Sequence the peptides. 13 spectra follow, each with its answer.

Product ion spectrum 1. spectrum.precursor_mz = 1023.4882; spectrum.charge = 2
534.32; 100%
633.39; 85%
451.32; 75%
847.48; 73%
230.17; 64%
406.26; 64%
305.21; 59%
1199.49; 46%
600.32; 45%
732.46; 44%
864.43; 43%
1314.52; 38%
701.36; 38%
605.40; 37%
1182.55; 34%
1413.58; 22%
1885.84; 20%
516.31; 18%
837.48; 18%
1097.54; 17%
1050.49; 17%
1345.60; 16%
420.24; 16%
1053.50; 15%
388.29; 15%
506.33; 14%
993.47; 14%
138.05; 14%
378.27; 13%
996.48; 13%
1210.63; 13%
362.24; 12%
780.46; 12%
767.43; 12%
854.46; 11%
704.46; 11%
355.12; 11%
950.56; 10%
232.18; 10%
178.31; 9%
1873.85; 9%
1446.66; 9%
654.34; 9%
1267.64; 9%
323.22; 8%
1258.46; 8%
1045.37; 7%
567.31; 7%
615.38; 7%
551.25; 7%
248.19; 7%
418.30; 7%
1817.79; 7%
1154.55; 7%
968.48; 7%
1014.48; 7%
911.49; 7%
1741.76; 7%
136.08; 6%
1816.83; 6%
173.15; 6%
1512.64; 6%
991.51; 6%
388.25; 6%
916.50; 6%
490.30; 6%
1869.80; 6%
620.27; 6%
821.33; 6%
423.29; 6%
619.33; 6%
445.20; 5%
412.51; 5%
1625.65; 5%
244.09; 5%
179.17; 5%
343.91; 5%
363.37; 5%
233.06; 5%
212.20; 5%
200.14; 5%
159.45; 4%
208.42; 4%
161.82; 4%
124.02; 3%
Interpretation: [+304.2071]-TQVVDC[+45.9877]GEYTC[+45.9877]K[+304.2071]
Certainty: 90%
Fragment assignments: 534.32 b2, 633.39 b3, 451.32 y1, 847.48 b5, 406.26 b1, 305.21 cleaved tag, 1199.49 y7, 600.32 y2, 732.46 b4, 864.43 y4, 1314.52 y8, 701.36 y3, 605.40 a3, 1182.55 b8, 1413.58 y9, 516.31 b2-H2O, 1050.49 y6, 1345.60 b9, 1053.50 b7, 506.33 a2, 993.47 y5, 378.27 a1, 996.48 b6, 704.46 a4, 1446.66 b10, 615.38 b3-H2O, 1154.55 a8, 968.48 a6, 1014.48 prec-H2O++, 136.08 imm. Y, 1512.64 y10

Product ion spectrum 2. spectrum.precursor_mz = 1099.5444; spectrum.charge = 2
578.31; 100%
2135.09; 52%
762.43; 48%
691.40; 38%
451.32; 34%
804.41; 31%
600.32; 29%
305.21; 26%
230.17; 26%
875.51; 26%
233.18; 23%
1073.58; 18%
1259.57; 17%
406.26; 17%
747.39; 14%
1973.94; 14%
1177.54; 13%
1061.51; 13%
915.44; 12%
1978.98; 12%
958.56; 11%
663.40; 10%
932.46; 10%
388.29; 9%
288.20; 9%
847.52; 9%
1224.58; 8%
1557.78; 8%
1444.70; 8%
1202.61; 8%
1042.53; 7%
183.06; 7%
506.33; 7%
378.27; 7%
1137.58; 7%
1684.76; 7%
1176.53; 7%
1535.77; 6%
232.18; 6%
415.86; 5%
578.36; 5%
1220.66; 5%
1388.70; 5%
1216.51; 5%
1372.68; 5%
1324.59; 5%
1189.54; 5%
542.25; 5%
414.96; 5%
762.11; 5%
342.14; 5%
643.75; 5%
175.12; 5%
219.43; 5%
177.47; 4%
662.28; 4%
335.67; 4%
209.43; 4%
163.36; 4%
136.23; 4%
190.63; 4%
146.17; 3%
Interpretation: [+304.2071]-TGDIALM[+15.9949]DEQGFC[+45.9877]K[+304.2071]
Certainty: 90%
Fragment assignments: 578.31 b3, 762.43 b5, 691.40 b4, 451.32 y1, 804.41 y4, 600.32 y2, 305.21 cleaved tag, 875.51 b6, 1073.58 b8-CH4SO, 1259.57 y8-CH4SO, 406.26 b1, 747.39 y3, 1061.51 y6, 915.44 y5-NH3, 958.56 b7-CH4SO, 663.40 a4, 932.46 y5, 847.52 a6, 378.27 a1, 1137.58 b8, 1176.53 y7

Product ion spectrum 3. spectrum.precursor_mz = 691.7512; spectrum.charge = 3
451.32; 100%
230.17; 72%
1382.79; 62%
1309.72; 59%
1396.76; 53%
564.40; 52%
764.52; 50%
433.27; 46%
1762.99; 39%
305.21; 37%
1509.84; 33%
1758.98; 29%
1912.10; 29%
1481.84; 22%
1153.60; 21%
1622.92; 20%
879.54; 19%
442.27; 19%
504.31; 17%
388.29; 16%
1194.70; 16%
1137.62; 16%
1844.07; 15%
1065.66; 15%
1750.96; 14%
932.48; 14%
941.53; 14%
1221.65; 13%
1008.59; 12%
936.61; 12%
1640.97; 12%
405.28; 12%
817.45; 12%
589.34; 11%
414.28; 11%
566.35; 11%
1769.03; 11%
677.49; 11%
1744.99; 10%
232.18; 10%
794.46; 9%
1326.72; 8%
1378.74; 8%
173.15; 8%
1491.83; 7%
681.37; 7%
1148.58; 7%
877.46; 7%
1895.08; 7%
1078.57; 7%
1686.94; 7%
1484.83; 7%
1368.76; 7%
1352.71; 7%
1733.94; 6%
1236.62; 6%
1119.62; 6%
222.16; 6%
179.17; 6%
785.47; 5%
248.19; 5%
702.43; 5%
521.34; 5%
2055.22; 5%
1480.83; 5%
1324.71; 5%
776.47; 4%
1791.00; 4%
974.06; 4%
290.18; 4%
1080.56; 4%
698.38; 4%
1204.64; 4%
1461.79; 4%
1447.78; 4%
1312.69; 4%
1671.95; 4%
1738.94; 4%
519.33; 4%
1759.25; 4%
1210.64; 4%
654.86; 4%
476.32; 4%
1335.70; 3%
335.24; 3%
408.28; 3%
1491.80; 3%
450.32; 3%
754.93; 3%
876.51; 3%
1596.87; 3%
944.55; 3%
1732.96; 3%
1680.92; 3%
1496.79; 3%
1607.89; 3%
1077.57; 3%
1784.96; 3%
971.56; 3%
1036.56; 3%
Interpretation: (+304.21)-QAK(+304.21)EEDSIIK(+304.21)
Certainty: 99%
Chemical formula: C73[13C]21H160N16[15N]6O28 | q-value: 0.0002 | Residues whose order the peaks leave open: none
Fragment assignments: 451.32 y1, 1309.72 b6, 1396.76 b7, 564.40 y2, 764.52 y4, 433.27 b1, 305.21 cleaved tag, 1509.84 b8, 1481.84 a8, 1622.92 b9, 879.54 y5, 504.31 b2, 1194.70 b5, 1137.62 y7, 1065.66 b4, 1008.59 y6, 936.61 b3, 1640.97 y9, 405.28 a1, 589.34 b5-NH3++, 677.49 y3, 1378.74 b7-H2O, 1491.83 b8-H2O, 1368.76 a7, 1119.62 y7-H2O, 785.47 y8++, 476.32 a2

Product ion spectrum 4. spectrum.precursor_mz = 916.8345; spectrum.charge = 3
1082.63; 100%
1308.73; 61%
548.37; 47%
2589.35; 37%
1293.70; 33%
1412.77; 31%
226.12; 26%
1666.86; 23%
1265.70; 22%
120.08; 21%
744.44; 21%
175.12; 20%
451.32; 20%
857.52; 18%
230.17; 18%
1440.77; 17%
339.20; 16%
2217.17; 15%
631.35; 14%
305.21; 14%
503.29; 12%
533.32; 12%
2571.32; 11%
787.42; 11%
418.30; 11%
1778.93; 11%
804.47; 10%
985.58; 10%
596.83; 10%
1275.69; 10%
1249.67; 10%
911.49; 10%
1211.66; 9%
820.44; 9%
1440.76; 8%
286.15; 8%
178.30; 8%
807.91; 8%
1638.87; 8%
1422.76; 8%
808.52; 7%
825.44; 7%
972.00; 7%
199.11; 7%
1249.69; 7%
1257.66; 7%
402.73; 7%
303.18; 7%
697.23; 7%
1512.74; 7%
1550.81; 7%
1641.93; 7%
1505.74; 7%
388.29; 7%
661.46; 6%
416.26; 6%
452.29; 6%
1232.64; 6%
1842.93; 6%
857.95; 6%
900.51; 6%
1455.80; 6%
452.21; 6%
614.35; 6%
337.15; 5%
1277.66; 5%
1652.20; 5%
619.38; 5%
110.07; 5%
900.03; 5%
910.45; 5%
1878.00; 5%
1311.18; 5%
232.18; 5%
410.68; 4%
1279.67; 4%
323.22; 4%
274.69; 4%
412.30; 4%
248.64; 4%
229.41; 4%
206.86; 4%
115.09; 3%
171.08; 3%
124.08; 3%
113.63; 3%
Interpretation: (+304.21)-LDRDLSTSTFPEPQLLQSIQR
Certainty: 99%
Chemical formula: C114[13C]7H199N31[15N]2O39 | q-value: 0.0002 | Residues whose order the peaks leave open: R3-D4, L5-S8
Fragment assignments: 1082.63 y9, 1308.73 y11, 1293.70 b9, 1412.77 a10, 226.12 int. PQ, 1666.86 b12, 1265.70 a9, 120.08 imm. F, 744.44 y6, 175.12 y1, 857.52 y7, 1440.77 b10, 339.20 int. PQL, 631.35 y5, 305.21 cleaved tag, 503.29 y4, 533.32 b2, 787.42 b4-NH3, 418.30 b1, 985.58 y8, 596.83 b8++, 1275.69 b9-H2O, 1211.66 y10, 286.15 y2-NH3, 1638.87 a12, 1422.76 b10-H2O, 402.73 b4++, 303.18 y2, 416.26 y3, 452.29 int. PQLL, 900.51 b5-NH3, 1455.80 y12, 452.21 int. PEPQ

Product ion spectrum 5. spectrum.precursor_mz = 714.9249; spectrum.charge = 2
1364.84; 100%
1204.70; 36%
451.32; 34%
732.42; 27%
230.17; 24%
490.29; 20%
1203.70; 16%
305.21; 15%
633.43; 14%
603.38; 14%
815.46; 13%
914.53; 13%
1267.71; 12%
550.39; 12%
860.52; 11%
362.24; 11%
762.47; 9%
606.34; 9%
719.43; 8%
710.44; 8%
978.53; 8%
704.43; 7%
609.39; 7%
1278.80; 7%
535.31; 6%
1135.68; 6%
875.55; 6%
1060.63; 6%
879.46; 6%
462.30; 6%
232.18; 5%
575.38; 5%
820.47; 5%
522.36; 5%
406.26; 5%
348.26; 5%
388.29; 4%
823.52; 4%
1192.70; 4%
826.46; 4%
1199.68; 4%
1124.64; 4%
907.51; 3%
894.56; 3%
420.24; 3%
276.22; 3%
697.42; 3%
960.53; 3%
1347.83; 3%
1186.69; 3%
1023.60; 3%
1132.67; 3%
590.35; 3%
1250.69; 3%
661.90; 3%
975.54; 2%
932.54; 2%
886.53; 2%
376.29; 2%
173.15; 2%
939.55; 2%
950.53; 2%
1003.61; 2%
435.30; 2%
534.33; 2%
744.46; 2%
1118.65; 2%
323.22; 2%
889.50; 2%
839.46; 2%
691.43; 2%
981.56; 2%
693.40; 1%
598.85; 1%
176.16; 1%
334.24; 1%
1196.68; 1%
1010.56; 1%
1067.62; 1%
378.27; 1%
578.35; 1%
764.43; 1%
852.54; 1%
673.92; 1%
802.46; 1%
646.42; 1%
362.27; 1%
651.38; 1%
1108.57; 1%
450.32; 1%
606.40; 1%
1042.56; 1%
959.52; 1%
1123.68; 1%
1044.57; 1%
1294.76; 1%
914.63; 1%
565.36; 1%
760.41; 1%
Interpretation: (+304.21)-GQLEM(+15.99)VK(+304.21)
Certainty: 99%
Chemical formula: C50[13C]14H111N11[15N]4O18S | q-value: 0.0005 | Residues whose order the peaks leave open: none
Fragment assignments: 451.32 y1, 732.42 b4, 490.29 b2, 305.21 cleaved tag, 633.43 y3-CH4SO, 603.38 b3, 815.46 b5-CH4SO, 914.53 b6-CH4SO, 550.39 y2, 362.24 b1, 762.47 y4-CH4SO, 978.53 b6, 704.43 a4, 875.55 y5-CH4SO, 879.46 b5, 462.30 a2, 575.38 a3, 826.46 y4, 697.42 y3, 939.55 y5, 950.53 a6, 1003.61 y6-CH4SO, 334.24 a1, 1067.62 y6

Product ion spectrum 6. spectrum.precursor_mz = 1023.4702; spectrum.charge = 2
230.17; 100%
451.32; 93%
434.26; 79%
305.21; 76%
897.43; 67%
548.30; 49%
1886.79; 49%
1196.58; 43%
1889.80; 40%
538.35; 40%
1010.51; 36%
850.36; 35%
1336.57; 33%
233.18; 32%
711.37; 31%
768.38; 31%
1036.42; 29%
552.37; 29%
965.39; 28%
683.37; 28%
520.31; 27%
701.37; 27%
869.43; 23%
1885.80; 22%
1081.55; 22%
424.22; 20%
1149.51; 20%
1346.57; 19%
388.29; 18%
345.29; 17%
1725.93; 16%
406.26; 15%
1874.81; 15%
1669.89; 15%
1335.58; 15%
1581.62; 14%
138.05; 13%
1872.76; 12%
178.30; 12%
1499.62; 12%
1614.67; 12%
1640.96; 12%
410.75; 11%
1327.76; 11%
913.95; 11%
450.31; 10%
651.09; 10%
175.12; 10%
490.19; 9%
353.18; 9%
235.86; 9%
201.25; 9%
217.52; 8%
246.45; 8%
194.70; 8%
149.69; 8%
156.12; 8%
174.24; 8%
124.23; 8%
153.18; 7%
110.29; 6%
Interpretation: [+304.2071]-ENYGELADC[+45.9877]C[+45.9877]TK[+304.2071]
Certainty: 90%
Fragment assignments: 451.32 y1, 434.26 b1, 305.21 cleaved tag, 897.43 b5, 548.30 b2, 1196.58 b8, 1010.51 b6, 850.36 y4, 711.37 b3, 768.38 b4, 1036.42 y6, 552.37 y2, 965.39 y5, 683.37 a3, 520.31 a2, 701.37 y3, 869.43 a5, 1081.55 b7, 1149.51 y7, 406.26 a1, 1335.58 y9

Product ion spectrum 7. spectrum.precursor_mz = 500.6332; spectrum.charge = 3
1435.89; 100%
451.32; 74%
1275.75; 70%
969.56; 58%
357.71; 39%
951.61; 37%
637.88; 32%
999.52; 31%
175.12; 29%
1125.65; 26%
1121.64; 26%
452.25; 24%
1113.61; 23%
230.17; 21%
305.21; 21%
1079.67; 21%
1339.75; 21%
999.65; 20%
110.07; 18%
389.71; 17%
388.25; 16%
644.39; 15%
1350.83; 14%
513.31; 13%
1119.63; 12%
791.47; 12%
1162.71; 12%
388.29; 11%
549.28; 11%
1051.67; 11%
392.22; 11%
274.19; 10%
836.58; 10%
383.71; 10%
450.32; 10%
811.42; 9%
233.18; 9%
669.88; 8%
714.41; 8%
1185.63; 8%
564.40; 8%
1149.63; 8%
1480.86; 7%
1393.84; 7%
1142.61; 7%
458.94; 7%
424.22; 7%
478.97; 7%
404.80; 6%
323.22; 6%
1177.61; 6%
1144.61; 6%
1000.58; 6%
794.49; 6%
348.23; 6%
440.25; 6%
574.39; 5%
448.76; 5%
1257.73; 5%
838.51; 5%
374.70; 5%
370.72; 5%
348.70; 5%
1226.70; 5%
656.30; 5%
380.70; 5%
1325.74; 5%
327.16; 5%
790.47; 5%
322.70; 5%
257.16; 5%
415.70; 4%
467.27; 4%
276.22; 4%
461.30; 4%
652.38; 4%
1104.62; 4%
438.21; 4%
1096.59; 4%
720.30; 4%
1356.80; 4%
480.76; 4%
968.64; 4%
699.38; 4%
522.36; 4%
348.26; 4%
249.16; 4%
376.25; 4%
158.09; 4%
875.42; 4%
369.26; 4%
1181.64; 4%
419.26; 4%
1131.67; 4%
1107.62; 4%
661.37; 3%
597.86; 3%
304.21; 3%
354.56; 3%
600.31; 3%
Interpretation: (+304.21)-K(+304.21)VDQM(+15.99)VR
Certainty: 90%
Chemical formula: C52[13C]14H116N14[15N]4O18S | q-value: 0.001 | Residues whose order the peaks leave open: none
Fragment assignments: 951.61 b3, 175.12 y1, 305.21 cleaved tag, 1079.67 b4, 1162.71 b5-CH4SO, 549.28 y4, 1051.67 a4, 274.19 y2, 836.58 b2, 1226.70 b5, 257.16 y2-NH3, 699.38 y6-CH4SO, 158.09 y1-NH3, 369.26 b1++, 600.31 y5-CH4SO

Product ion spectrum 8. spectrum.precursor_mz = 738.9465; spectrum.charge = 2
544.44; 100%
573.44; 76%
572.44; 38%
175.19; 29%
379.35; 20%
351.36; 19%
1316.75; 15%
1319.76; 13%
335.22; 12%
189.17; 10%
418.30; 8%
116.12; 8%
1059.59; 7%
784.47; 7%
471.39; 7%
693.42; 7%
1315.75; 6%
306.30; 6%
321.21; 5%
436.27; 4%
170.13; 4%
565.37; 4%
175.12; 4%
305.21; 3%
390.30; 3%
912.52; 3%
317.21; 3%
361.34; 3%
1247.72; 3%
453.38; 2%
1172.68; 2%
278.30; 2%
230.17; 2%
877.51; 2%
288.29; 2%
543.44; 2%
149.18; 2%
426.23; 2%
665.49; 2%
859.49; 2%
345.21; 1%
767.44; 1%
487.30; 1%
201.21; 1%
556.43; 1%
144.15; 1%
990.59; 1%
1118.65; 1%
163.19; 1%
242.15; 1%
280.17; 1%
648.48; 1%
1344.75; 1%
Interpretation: (+304.21)-LFQPSIQLAR
Certainty: 90%
Chemical formula: C62[13C]7H114N16[15N]2O17 | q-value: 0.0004 | Residues whose order the peaks leave open: P4-S5, L8-A9
Fragment assignments: 418.30 b1, 1059.59 y9, 784.47 y7, 693.42 b3, 565.37 b2, 175.12 y1, 305.21 cleaved tag, 390.30 a1, 912.52 y8, 877.51 b5, 859.49 b5-H2O, 767.44 y7-NH3, 487.30 y4, 990.59 b6, 1118.65 b7

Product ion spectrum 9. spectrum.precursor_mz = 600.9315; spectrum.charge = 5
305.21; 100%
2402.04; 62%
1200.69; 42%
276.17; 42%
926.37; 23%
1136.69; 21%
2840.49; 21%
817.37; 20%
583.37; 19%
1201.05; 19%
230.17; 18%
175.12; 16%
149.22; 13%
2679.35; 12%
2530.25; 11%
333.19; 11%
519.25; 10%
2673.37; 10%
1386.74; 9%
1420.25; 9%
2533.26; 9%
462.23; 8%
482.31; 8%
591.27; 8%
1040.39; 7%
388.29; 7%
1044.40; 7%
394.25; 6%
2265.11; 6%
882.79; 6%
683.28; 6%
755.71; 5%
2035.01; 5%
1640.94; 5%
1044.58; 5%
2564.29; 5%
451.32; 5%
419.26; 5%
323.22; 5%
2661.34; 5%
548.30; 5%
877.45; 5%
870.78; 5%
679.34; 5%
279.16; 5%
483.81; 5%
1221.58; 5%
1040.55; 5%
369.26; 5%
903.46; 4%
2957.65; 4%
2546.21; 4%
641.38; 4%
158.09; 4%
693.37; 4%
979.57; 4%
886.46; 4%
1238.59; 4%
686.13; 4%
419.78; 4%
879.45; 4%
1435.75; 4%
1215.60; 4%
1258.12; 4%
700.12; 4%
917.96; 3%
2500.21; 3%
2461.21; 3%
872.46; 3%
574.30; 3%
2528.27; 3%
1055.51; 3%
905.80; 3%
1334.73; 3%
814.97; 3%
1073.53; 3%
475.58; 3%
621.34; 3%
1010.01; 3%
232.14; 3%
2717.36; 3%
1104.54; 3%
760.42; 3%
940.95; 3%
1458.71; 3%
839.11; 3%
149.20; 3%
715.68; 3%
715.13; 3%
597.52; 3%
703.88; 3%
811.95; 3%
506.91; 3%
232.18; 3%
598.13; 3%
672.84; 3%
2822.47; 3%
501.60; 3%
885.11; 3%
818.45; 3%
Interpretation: (+304.21)-K(+304.21)TQSNNAENK(+304.21)RPEEETGR
Certainty: 90%
Chemical formula: C106[13C]21H213N33[15N]6O43 | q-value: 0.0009 | Residues whose order the peaks leave open: S4-N6, A7-E8, N9-R11, P12-E13
Fragment assignments: 305.21 cleaved tag, 817.37 y7, 175.12 y1, 333.19 y3, 462.23 y4, 591.27 y5, 2035.01 y15, 483.81 b3++, 369.26 b1++, 641.38 b6++, 158.09 y1-NH3, 419.78 b2++, 1334.73 b15++, 1073.53 y16-NH3++, 232.14 y2, 760.42 y10++, 597.52 prec-NH3^5

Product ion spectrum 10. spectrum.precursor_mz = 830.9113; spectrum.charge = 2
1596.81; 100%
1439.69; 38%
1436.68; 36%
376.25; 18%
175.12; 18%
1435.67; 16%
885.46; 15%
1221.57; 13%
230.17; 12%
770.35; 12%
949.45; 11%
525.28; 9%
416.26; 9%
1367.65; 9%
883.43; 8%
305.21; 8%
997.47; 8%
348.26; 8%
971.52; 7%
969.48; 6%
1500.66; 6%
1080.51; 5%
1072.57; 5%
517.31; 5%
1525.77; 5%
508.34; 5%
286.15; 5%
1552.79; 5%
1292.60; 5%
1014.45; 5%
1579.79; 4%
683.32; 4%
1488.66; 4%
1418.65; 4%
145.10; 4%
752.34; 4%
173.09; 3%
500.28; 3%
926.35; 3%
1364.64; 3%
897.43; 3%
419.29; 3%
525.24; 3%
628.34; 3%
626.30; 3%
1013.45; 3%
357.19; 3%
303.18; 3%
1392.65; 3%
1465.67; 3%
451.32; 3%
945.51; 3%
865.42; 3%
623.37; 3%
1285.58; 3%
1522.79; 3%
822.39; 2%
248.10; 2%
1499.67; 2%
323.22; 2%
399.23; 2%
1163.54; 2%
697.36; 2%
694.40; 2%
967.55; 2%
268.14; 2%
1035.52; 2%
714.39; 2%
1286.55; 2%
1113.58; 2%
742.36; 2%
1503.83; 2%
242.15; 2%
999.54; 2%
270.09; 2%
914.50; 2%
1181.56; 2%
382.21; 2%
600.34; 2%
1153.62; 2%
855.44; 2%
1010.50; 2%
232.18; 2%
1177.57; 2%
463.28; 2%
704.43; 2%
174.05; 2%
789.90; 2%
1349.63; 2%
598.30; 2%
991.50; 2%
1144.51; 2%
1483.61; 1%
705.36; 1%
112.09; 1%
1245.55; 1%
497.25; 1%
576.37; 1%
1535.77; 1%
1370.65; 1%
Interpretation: [+304.2071]-AC[+45.9877]TGSLNM[+15.9949]TLQR
Certainty: 90%
Fragment assignments: 376.25 b1, 175.12 y1, 1221.57 y11-CH4SO, 770.35 b5, 416.26 y3, 883.43 b6, 305.21 cleaved tag, 997.47 b7, 348.26 a1, 971.52 y9-CH4SO, 969.48 a7, 1080.51 b8-CH4SO, 1072.57 y10-CH4SO, 517.31 y4, 286.15 y2-NH3, 683.32 b4, 752.34 b5-H2O, 500.28 y4-NH3, 525.24 b2, 626.30 b3, 303.18 y2, 865.42 b6-H2O, 1285.58 y11, 822.39 prec-NH3++, 399.23 y3-NH3, 1035.52 y9, 714.39 y6-CH4SO, 742.36 a5, 914.50 y8-CH4SO, 1181.56 b9-CH4SO, 600.34 y5-CH4SO, 855.44 a6, 598.30 a3, 1144.51 b8, 112.09 imm. R-NH3, 1245.55 b9, 497.25 a2

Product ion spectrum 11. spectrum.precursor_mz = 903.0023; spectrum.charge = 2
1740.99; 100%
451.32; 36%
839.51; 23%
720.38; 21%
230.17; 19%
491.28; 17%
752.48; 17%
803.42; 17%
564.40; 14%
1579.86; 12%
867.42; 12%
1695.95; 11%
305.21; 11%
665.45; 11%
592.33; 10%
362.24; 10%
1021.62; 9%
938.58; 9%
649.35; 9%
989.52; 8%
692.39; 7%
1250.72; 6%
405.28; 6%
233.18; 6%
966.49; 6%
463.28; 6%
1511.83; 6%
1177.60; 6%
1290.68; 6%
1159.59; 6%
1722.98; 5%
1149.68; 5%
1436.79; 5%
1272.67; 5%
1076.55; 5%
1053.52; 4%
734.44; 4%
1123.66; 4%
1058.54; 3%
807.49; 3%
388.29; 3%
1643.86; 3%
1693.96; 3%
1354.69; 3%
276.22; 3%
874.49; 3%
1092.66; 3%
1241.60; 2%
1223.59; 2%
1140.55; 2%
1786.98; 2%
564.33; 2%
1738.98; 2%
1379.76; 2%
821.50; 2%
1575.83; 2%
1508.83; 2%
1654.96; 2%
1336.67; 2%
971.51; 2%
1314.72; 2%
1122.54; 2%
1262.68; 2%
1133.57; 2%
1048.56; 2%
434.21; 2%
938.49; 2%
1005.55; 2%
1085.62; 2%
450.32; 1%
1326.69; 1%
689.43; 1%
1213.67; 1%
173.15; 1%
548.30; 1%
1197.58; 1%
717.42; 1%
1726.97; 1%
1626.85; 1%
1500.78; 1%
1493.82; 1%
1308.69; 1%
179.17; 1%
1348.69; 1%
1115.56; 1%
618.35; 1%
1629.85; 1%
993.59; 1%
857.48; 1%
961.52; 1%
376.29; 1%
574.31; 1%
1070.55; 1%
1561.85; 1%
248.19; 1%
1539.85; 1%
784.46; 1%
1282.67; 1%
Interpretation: (+304.21)-GETGAM(+15.99)VSSTLK(+304.21)
Certainty: 99%
Chemical formula: C64[13C]14H135N15[15N]4O26S | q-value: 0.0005 | Residues whose order the peaks leave open: none
Fragment assignments: 451.32 y1, 839.51 y5, 720.38 b5, 491.28 b2, 752.48 y4, 803.42 b6-CH4SO, 564.40 y2, 867.42 b6, 305.21 cleaved tag, 665.45 y3, 592.33 b3, 362.24 b1, 1021.62 y7-CH4SO, 938.58 y6, 649.35 b4, 989.52 b8-CH4SO, 692.39 a5, 1250.72 y10-CH4SO, 966.49 b7, 463.28 a2, 1177.60 b10-CH4SO, 1290.68 b11-CH4SO, 1149.68 y9-CH4SO, 1076.55 b9-CH4SO, 1053.52 b8, 1354.69 b11, 1092.66 y8-CH4SO, 1241.60 b10, 1223.59 b10-H2O, 1140.55 b9, 564.33 a3, 1379.76 y11-CH4SO, 821.50 y5-H2O, 1336.67 b11-H2O, 1314.72 y10, 1122.54 b9-H2O, 938.49 a7, 1085.62 y7, 1326.69 a11, 1213.67 y9, 574.31 b3-H2O

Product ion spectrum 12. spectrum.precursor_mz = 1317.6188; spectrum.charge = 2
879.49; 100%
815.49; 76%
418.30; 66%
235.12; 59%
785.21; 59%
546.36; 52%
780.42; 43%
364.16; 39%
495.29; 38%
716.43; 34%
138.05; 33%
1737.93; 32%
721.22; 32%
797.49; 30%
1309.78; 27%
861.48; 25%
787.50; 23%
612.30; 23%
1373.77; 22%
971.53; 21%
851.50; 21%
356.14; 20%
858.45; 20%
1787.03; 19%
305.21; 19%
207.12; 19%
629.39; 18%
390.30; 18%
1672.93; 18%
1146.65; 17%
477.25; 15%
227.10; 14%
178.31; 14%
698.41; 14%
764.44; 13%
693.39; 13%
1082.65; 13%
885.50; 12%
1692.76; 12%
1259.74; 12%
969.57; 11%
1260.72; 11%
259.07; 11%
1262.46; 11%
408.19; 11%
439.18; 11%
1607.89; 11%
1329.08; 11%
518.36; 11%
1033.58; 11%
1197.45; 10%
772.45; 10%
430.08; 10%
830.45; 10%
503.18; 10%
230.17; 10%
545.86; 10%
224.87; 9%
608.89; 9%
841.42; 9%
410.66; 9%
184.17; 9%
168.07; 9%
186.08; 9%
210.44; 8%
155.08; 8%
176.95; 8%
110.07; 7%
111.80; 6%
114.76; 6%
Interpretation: [+304.2071]-LQM[+15.9949]SVPGILNPHEIPEEM[+15.9949]C[+45.9877]D
Certainty: 90%
Fragment assignments: 879.49 b5, 815.49 b5-CH4SO, 418.30 b1, 785.21 y6, 546.36 b2, 780.42 b4, 364.16 int. PHE, 495.29 int. PGILN, 716.43 b4-CH4SO, 721.22 y6-CH4SO, 1309.78 b10-CH4SO, 861.48 b5-H2O, 1373.77 b10, 851.50 a5, 356.14 int. PEE, 305.21 cleaved tag, 629.39 b3-CH4SO, 390.30 a1, 1672.93 b13-CH4SO, 1146.65 b8, 477.25 int. PHEI, 693.39 b3, 1082.65 b8-CH4SO, 1259.74 b9, 969.57 b7-CH4SO, 1607.89 b12, 518.36 a2, 430.08 y3, 503.18 int. PEEM[+15.9949], 110.07 imm. H

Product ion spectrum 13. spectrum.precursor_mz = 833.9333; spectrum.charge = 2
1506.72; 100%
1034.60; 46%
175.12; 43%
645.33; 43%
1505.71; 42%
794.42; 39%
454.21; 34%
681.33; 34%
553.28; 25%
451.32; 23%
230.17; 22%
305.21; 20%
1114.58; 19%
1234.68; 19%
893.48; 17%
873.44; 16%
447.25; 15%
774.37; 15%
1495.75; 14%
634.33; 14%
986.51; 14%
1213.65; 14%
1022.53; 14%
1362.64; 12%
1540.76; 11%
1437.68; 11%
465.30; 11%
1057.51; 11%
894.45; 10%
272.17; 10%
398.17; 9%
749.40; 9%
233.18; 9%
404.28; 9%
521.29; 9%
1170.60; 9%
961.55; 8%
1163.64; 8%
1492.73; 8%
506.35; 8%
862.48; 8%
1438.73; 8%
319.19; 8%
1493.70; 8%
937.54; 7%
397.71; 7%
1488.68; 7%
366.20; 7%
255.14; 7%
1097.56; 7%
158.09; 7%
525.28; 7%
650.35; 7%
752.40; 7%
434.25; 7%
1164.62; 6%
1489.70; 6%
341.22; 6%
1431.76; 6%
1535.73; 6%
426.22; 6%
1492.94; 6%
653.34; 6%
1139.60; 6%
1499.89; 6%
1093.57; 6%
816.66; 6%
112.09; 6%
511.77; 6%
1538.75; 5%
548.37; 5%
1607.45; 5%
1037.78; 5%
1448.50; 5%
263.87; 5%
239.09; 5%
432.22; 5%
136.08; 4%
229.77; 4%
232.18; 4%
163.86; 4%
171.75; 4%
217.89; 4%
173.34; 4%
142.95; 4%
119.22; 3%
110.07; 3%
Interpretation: [+304.2071]-C[+45.9877]VQLVEAAAQER
Certainty: 90%
Fragment assignments: 175.12 y1, 645.33 y6, 794.42 b4, 454.21 b1, 681.33 b3, 553.28 b2, 305.21 cleaved tag, 1114.58 y10, 893.48 b5, 873.44 y8, 774.37 y7, 986.51 y9, 1213.65 y11, 1022.53 b6, 1492.73 b11, 1097.56 y10-NH3, 158.09 y1-NH3, 525.28 a2, 341.22 int. VQL, 426.22 a1, 653.34 a3, 1093.57 b7, 112.09 imm. R-NH3, 432.22 y3

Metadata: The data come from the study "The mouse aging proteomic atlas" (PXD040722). The sample under study is from Mus musculus. The protein sample was treated with trypsin for digestion. MS used: Orbitrap Fusion Lumos.